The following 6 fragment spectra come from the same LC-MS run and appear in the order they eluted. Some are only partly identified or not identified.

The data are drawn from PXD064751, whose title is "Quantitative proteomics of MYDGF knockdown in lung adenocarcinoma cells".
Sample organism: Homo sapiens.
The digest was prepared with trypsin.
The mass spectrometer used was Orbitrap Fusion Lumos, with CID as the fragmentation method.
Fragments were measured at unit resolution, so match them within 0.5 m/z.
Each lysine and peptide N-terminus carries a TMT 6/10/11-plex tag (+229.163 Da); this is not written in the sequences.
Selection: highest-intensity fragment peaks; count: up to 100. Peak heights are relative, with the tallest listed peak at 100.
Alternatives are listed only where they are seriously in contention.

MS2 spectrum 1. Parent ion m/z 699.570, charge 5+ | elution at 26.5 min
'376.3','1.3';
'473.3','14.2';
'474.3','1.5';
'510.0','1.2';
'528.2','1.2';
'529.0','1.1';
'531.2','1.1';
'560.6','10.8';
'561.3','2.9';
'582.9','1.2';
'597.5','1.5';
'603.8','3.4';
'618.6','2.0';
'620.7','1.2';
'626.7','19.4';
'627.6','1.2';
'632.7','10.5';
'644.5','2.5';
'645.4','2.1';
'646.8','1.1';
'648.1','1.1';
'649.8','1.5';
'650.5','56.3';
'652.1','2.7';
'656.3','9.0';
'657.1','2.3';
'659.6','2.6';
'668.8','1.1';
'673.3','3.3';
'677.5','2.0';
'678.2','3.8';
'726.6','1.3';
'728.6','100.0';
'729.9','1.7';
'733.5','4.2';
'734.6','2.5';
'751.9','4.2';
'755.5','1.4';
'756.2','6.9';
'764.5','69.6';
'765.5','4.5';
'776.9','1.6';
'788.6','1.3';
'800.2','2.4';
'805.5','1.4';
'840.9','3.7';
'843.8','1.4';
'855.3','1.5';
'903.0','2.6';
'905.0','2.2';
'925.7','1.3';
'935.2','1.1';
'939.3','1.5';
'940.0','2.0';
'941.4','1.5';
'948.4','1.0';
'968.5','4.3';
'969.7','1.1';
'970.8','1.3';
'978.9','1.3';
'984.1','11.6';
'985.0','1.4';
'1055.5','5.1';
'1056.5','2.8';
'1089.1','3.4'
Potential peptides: {"TAEEM(+15.99)KATESGAQSAPLPM(+15.99)EGVDISPK": "firm"}
Backbone bonds with an ion: 9 of 26; Order taken from the database: T1-A7, T8-E9, S10-A12, P16-L17, P18-I24, P26-K27
Identified fragments:
ion	m/z
y2	473.3
y3	560.6
y12(2+)	764.5
y13(2+)	800.2
b7(2+)	618.6
b9(2+)	733.5
b12(2+)	840.9
b13(2+)	905.0
b15(2+)	984.1
b17(2+)	1089.1
y4-NH3	656.3
y2+i	474.3
y4-NH3+i	657.1

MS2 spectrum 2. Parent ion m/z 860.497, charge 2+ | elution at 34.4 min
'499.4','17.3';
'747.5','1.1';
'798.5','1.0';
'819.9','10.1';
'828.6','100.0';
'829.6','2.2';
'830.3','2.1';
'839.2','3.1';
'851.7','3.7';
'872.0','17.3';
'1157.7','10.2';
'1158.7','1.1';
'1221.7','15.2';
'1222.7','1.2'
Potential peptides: {"RLLYM(+15.99)AIDGVAPR": "good"}
Backbone bonds with an ion: 1 of 12; Order taken from the database: R1-M5, A6-R13
Identified fragments:
ion	m/z
y8	798.5
b2 or y5	499.4
y11 or b8	1221.7
precursor-H2O(2+)	851.7

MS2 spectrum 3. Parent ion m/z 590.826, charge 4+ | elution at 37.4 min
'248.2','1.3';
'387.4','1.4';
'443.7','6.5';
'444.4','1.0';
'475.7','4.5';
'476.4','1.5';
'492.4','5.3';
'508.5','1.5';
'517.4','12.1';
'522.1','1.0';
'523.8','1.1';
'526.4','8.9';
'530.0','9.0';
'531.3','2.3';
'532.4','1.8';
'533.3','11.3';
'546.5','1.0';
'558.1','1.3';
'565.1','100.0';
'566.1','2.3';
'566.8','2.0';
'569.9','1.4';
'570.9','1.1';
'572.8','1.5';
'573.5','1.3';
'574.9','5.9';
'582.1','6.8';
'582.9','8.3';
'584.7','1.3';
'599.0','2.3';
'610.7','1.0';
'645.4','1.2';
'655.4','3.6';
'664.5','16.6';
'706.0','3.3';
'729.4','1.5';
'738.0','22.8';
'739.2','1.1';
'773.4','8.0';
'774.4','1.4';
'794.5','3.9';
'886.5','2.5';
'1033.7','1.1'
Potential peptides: {"STIGGQIM(+15.99)YLTGM(+15.99)VDKR": "firm"}
Backbone bonds with an ion: 7 of 16; Order taken from the database: S1-I3, G4-Q6, G12-R17
Identified fragments:
ion	m/z
y6(2+)	475.7
y7(2+)	526.4
y8(2+)	582.9
y9(2+)	664.5
y10(2+)	738.0
y10(3+)	492.4
y11(2+)	794.5
y11(3+)	530.0
b3	531.3
b6	773.4
b7	886.5
b8(2+)	517.4
b9(2+)	599.0
b11(2+)	706.0
b6+i	774.4

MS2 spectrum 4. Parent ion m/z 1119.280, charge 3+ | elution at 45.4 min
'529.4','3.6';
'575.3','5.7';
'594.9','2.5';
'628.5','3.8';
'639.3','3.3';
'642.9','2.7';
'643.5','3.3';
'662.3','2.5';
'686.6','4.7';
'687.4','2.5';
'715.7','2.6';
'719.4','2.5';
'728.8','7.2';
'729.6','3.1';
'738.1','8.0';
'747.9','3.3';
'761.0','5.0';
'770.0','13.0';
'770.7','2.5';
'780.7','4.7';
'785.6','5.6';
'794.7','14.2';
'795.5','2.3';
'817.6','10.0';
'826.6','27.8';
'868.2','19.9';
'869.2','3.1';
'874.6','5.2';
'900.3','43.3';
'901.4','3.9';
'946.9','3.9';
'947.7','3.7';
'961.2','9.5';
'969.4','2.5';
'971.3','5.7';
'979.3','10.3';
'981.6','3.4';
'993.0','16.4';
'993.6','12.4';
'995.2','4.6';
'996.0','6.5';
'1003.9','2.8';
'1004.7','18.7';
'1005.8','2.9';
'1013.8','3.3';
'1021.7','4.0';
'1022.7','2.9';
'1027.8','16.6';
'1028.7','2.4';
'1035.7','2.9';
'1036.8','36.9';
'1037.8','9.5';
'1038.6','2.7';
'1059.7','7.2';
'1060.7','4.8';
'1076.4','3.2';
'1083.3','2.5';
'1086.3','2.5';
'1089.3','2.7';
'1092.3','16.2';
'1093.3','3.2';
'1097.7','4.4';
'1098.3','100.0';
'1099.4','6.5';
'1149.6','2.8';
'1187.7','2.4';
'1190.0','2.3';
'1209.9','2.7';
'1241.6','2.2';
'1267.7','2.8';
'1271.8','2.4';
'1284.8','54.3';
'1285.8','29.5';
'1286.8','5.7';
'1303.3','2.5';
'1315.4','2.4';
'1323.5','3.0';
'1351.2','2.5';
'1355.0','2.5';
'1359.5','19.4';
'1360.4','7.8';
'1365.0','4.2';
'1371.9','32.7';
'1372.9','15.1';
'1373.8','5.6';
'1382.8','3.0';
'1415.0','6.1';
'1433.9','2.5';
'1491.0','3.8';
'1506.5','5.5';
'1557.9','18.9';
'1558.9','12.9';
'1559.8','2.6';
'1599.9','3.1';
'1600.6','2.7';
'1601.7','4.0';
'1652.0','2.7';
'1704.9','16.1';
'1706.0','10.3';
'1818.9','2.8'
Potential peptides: {"M(+15.99)FDKQQANTIFWSPQGQFVVLAGLR": "firm"}
Backbone bonds with an ion: 13 of 24; Order taken from the database: M1-D3, K4-T9, G16-Q17, L21-A22, G23-R25
Identified fragments:
ion	m/z
y5	529.4
y6	628.5
y8	874.6
y10	1059.7
y11	1187.7
y12	1284.8
y12(2+)	642.9
y13	1371.9
y13(2+)	686.6
y14	1557.9
y15	1704.9
y22(2+)	1359.5
b3	639.3
b9(2+)	770.0
b10	1652.0
b10(2+)	826.6
b11(2+)	900.3
b12(2+)	993.0
b13(2+)	1036.8
b18(2+)	1315.4
b19(2+)	1365.0
b22(2+)	1506.5
b10-H2O(2+)	817.6
b13-H2O(2+)	1027.8
y10+i	1060.7
y12+i	1285.8
y13+i	1372.9
y14+i	1558.9
y15+i	1706.0

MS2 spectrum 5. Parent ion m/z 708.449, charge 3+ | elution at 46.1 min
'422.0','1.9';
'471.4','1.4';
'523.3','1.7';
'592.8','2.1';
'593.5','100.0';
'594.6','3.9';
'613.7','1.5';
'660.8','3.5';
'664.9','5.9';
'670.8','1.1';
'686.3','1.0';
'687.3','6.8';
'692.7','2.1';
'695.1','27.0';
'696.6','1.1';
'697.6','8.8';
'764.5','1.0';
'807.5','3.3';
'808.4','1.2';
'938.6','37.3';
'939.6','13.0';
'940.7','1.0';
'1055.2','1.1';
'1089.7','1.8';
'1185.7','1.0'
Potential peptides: {"IKAAVEDPRVLLLDL": "tentative"}
Identified fragments:
ion	m/z
y8	938.6
b7	1185.7
b7(2+)	593.5
b14(3+)	664.9
y8+i	939.6

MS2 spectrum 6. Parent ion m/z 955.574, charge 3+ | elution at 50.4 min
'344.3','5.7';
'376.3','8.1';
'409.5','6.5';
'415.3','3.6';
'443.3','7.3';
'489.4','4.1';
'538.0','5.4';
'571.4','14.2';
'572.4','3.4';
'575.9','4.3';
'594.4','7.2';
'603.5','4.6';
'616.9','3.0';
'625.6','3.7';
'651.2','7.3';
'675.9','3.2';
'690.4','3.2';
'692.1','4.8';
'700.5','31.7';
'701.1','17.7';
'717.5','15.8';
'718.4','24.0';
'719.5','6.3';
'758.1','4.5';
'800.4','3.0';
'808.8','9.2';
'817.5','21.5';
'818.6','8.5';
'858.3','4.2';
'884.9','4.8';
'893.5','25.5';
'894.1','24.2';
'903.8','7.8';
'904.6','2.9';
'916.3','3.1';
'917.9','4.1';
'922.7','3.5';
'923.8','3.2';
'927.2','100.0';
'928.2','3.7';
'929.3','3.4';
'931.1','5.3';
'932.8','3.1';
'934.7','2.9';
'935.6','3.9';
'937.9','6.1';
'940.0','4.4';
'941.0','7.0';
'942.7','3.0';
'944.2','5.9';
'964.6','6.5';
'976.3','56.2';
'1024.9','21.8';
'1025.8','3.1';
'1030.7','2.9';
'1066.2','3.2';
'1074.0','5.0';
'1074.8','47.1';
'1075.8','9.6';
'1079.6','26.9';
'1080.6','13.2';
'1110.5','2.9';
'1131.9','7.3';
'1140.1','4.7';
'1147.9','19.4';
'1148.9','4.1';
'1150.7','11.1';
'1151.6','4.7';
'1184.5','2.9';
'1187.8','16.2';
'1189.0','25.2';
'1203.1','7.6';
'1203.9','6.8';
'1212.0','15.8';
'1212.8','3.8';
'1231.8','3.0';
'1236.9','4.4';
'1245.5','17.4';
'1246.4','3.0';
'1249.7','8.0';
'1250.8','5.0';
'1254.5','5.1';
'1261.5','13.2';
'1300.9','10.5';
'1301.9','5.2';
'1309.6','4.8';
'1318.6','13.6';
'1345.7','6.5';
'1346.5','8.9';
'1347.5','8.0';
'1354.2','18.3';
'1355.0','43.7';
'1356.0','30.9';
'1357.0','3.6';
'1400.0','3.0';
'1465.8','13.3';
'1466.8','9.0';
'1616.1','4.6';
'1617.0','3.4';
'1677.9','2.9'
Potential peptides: {"NVQFVFDAVTDVIIKNNLK": "firm"}
Backbone bonds with an ion: 17 of 18; Order taken from the database: I14-K15
Identified fragments:
ion	m/z
y1	376.3
y2	489.4
y3	603.5
y4	717.5
y6	1187.8
y6(2+)	594.4
y7	1300.9
y8	1400.0
y9(2+)	758.1
y10	1616.1
y10(2+)	808.8
y11(2+)	858.3
y12(2+)	893.5
y14(2+)	1024.9
y16(2+)	1147.9
y17(2+)	1212.0
y18(2+)	1261.5
b1	344.3
b2	443.3
b3	571.4
b4	718.4
b5	817.5
b6	964.6
b7	1079.6
b8	1150.7
b9	1249.7
b9(2+)	625.6
b10(2+)	675.9
b11	1465.8
b13	1677.9
b17(2+)	1189.0
b18(2+)	1245.5
a2	415.3
a4	690.4
y8(2+) or b4-H2O	700.5
y5 or b15(2+)	1074.8
b3+i	572.4
b4+i	719.5
b5+i	818.6
b7+i	1080.6
b8+i	1151.6
b9+i	1250.8
y7+i	1301.9
b11+i	1466.8
y10+i	1617.0